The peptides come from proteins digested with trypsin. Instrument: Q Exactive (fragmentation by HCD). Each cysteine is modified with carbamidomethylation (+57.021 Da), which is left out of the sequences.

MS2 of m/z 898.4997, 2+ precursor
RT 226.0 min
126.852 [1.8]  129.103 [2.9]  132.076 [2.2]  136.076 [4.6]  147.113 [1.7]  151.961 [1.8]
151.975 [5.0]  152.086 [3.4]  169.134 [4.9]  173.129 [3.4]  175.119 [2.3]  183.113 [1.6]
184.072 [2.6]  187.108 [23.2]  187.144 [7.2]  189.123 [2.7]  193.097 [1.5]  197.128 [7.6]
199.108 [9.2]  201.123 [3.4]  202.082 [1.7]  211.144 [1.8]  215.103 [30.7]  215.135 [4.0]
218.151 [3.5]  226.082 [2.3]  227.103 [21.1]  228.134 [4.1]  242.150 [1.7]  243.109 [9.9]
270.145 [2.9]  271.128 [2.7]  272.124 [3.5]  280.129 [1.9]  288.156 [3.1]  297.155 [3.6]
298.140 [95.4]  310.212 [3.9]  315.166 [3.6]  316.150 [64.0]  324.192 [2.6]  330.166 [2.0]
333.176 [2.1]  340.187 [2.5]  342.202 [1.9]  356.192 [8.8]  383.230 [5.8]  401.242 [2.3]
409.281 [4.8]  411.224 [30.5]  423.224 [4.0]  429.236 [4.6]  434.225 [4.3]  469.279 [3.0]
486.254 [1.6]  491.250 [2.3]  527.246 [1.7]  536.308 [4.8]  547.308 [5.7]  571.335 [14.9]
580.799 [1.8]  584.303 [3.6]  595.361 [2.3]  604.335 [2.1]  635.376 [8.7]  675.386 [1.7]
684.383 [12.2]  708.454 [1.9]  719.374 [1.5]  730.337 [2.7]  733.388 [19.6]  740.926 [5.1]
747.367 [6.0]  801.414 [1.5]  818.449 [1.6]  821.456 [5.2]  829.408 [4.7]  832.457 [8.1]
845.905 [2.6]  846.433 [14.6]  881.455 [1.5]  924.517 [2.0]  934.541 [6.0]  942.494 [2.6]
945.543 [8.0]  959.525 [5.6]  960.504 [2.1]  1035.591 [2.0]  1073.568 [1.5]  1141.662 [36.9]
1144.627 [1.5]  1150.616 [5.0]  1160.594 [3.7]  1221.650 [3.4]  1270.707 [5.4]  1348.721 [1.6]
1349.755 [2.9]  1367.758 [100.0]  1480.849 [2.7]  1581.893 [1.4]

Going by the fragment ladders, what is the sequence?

The uncharged mass of the precursor at m/z 898.4997 (2+) is 1794.985 Da.

y ladder as read from the C-terminus, with water plus a proton (19.018) as the base:
y1 147.113: +128.095 = K
y2 218.151: +71.038 = A
y3 333.176: +115.025 = D
y4 434.225: +101.049 = T
y5 547.308: +113.083 = L/I
y6 733.388: +186.080 = W
y7 832.457: +99.069 = V
y8 945.543: +113.086 = L/I
y10 1141.662: +196.119 = possibly P + V
y11 1270.707: +129.045 = E
y12 1367.758: +97.051 = P
y13 1480.849: +113.091 = L/I
y14 1581.893: +101.044 = T
How far from the last y ion to MH+? 214.10 = possibly D + V

The b series goes from the N-terminus, and its starting value is a proton (1.007):
b2 215.103: +214.096 = possibly D + V
b3 316.150: +101.047 = T
b4 429.236: +113.086 = L/I

From these steps alone: [214.096 Da]TLPE[196.119 Da]LVWLTDAK. Mass does not tell L from I, so L stands for either.

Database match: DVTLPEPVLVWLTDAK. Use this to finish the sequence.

Gap 214.096 -> DV (214.095)
Gap 196.119 -> PV (196.121)
Total: 1794.977 Da calculated, 1794.985 Da from the precursor.

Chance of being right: 99%
Peak labels: 1367.758 y12, 298.140 b3-H2O, 316.150 b3, 1141.662 y10, 215.103 b2, 411.224 b4-H2O, 187.108 a2, 227.103 internal PE, 733.388 y6, 571.335 y10^2+, 684.383 y12^2+, 199.108 internal PE-CO, 635.376 internal PEPVLV, 832.457 y7, 945.543 y8, 197.128 internal PV, 547.308 y5, 1270.707 y11, 740.926 y13^2+, 169.134 internal PV-CO, 536.308 internal PEPVL, 409.281 internal PVLV, 429.236 b4, 434.225 y4, 423.224 internal PEPV, 310.212 internal PVL, 315.166 y3-H2O, 218.151 y2, 201.123 y2-NH3, 288.156 a3, 129.103 y1-H2O, 1349.755 y12-H2O, 1480.849 y13, 340.187 internal LPE, 401.242 a4, 595.361 internal PVLVW, 333.176 y3, 330.166 internal LTD, 211.144 internal LP, 147.113 y1, 1581.893 y14